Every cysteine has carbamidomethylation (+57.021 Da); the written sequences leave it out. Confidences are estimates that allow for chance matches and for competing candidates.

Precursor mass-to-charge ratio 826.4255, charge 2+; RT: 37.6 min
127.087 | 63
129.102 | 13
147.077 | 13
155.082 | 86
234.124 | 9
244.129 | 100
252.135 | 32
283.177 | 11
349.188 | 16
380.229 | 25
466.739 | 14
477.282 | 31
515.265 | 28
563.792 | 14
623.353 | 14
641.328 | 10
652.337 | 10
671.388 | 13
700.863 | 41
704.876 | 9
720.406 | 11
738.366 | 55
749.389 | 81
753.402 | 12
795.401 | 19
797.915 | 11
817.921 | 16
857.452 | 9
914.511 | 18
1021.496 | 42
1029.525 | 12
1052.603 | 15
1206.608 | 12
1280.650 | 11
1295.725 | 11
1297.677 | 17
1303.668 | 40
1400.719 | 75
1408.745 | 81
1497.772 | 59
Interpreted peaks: 127.087 = a2, 129.102 = y1-H2O, 155.082 = b2, 234.124 = b3-H2O, 244.129 = y2-H2O, 252.135 = b3, 283.177 = int(PGK), 349.188 = b4, 380.229 = int(PPGK), 477.282 = int(PPPGK), 641.328 = y6, 652.337 = y13++, 700.863 = y14++, 749.389 = y15++, 795.401 = y8, 797.915 = y16++, 817.921 = precursor-NH3++, 857.452 = b9, 1021.496 = y10, 1206.608 = y12, 1303.668 = y13, 1400.719 = y14, 1497.772 = y15
Best hit: GPPPPGKPQ(deam)GPPPQGDK [0.99]
Calculated monoisotopic mass: 1650.8366 Da
Mass error: -0.1 ppm
Intensity explained: 70%
Cleavages seen: 8 of 16
Observed mass: 1650.836 Da
Residues the ladder does not order: G6-K7, P8-Q9, G10-P11, P12-K17

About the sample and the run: The sample under study is from Homo sapiens. Experimental condition: material: stimulated saliva; extract: LysC and trypsin digest; method: nano-LC C18 reversed phase, Q Exactive HF, top12 DDA HCD. Fragmentation method: HCD.